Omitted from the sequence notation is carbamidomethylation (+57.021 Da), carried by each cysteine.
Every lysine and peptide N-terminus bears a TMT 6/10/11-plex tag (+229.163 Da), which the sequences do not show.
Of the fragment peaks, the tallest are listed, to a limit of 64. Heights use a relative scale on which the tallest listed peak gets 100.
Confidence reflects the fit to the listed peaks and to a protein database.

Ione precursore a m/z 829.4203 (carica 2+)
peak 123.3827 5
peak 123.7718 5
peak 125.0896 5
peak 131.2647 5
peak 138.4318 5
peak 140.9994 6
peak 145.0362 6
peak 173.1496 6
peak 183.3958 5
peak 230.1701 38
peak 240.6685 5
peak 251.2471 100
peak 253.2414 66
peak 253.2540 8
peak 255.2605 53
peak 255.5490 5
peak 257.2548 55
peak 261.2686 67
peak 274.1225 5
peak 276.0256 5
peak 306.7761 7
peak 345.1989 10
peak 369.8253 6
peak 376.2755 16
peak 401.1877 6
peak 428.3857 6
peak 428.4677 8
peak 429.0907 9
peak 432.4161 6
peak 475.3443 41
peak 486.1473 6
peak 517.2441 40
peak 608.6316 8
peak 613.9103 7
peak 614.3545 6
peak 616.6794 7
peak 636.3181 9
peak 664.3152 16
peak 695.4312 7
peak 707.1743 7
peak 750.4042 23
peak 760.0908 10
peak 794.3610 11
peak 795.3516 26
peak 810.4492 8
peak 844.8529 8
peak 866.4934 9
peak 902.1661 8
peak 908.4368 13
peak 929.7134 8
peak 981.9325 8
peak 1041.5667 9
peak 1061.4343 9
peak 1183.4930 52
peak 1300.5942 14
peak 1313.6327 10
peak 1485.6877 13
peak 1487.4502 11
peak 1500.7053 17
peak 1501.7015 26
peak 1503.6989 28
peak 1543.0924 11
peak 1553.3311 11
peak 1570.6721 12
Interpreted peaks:
230.1701	cleaved tag
345.1989	b1
376.2755	y1
475.3443	y2
517.2441	b3
636.3181	a4
664.3152	b4
750.4042	y4
795.3516	b5
908.4368	b6
1183.4930	b8
1313.6327	y9
Peptide matches: {"DGDFMLCDVK": "secure"}
Modifications: only the fixed ones; Calculated monoisotopic mass: 1656.8257 Da; Protein: Uncharacterized protein (MGAL_10B091240, A0A8B6BMA1); Protein positions: 47-56; Organism: Mytilus galloprovincialis; Measured neutral mass: 1656.826 Da; Residues the ladder does not order: G2-D3, C7-D8

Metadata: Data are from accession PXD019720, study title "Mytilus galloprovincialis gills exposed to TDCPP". Sample: Mytilus galloprovincialis. Experimental condition: run type: fraction series; material: gills; mixed conditions: control, solvent control (acetone) and TDCPP 10 µg/L at 7 and 28 days; extract: high pH reversed-phase peptide fraction; fraction: fraction 3. Protease used: trypsin. Instrument of acquisition: LTQ Orbitrap Elite.